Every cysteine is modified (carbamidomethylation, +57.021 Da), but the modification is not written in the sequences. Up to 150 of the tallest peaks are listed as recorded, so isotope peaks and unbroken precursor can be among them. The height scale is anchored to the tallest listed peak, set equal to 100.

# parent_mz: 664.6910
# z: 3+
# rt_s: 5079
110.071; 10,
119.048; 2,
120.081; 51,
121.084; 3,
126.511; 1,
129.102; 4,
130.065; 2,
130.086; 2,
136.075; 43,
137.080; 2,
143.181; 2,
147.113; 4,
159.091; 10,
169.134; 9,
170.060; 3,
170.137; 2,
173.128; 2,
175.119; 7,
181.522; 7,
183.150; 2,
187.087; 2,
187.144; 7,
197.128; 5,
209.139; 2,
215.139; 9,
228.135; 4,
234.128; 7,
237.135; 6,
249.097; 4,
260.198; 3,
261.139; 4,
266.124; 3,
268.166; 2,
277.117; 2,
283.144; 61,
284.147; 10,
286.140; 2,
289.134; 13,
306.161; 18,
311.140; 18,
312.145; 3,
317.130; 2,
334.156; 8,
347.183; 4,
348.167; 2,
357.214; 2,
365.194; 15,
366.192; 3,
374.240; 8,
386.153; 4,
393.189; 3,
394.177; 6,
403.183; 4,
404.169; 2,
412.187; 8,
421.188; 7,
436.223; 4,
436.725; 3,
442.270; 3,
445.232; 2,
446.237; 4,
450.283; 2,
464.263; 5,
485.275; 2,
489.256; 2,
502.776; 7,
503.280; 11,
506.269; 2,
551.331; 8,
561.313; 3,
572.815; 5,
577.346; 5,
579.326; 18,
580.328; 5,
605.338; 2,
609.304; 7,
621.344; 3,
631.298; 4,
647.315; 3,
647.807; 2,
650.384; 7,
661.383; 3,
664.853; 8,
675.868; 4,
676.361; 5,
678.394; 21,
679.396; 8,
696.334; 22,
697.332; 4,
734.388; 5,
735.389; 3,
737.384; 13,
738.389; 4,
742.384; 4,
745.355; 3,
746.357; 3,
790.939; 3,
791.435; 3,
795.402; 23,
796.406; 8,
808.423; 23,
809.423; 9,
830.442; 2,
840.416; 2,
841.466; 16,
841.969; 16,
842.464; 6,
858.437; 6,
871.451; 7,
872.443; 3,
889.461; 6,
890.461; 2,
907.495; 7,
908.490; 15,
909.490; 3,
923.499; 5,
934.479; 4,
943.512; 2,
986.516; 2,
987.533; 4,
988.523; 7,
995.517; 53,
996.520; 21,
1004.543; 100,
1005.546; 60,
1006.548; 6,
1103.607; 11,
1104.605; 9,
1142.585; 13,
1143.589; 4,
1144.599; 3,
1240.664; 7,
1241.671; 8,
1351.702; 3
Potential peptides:
- FYTLVQHVPVASFENLK (0.99)
Molecular formula: C95H142N22O25
Calculated mass: 1991.0516 Da
Intensity explained: 61%
Assignments: y9 (1004.543), a2 (283.144), y9 M+1 (1005.546), Imm-F (120.081), Imm-Y (136.075), y7 (808.423), b2 (311.140), y15++ (841.466), y15++ M+1 (841.969), internal-VQH (365.194), y6 (737.384), y4 (503.280), y10 (1103.607), Imm-H (110.071), a2 M+1 (284.147), internal-VP-CO (169.134), y7 M+1 (809.423), y10 M+1 (1104.605), internal-TL (215.139), y11 M+1 (1241.671), y3 (374.240), b3 (412.187), y9++ (502.776), b7-H2O (871.451), b8 (988.523), y8 (907.495), y11 (1240.664), internal-TL-CO (187.144), y15++ M+2 (842.464), y9 M+2 (1006.548), internal-HV (237.135), b3-H2O (394.177), b15-NH3++ (858.437), b7 (889.461), y12-NH3++ (676.361), internal-VQHV (464.263), internal-VP (197.128), internal-VQ (228.135), y12-H2O++ (675.868), y1 (147.113), y1-H2O (129.102), y6 M+1 (738.389), b7-H2O++ (436.223), y9-NH3 (987.533), y12-NH3 (1351.702), b2 M+1 (312.145), y14++ (790.939), y14++ M+1 (791.435), y15+++ (561.313), internal-QH (266.124), b7-H2O++ M+1 (436.725), y2 (260.198), internal-TLVQ (442.270), b7-NH3 (872.443), Imm-F M+1 (121.084), y3-NH3 (357.214), internal-HV-CO (209.139), internal-PVA (268.166), y9-H2O (986.516), b7 M+1 (890.461), b7++ (445.232), y4-H2O (485.275), y1-NH3 (130.086), internal-FE (277.117), internal-VP-CO M+1 (170.137), Imm-Y M+1 (137.080)

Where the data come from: The sample under study is from Toxoplasma gondii ME49. Conditions of this sample: strain: ME49; extract: in-gel tryptic digest. The enzyme used for digestion was trypsin. Spectra from Orbitrap Eclipse.